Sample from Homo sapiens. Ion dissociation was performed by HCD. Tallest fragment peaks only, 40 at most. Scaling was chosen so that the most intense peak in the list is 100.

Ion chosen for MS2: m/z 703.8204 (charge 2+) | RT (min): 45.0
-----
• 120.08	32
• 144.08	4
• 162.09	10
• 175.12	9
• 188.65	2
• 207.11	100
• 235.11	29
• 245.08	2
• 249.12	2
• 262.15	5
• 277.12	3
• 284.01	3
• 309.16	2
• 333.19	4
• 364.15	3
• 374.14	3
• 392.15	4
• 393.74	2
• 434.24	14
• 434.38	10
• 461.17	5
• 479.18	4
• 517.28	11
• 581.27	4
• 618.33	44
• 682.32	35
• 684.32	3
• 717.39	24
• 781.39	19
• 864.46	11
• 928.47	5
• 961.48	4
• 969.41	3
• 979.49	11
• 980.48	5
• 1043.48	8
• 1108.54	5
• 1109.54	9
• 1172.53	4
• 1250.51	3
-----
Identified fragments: y1 +R (175.12), y2 +S (262.15), y3 +A (333.19), y4 +T (434.24), y5 +M(+15.99) (581.27), y6 +T (682.32), y7 +V (781.39), y8 +F (928.47), y9 +D (1043.48), y10 +E (1172.53), b2 +SF (235.11), b3 +E (364.15), b4 +D (479.18), y5-CH4SO (517.28), y6-CH4SO (618.33), y7-CH4SO (717.39), y8-CH4SO (864.46), y9-CH4SO (979.49), y10-CH4SO (1108.54), b4-H2O (461.17), a2 (207.11), internal ED (245.08), internal FE-CO (249.12), internal FE (277.12), internal FED-H2O (374.14), internal FED (392.15), F immonium (120.08)
Proposed peptide: SFEDFVTM(+15.99)TASR [firm]
Modified residues: oxidation on M8
Monoisotopic mass: 1405.6184 Da
Precursor mass error: +5.6 ppm
Explained intensity: 87%
Bond coverage: 10 of 11
Species: Homo sapiens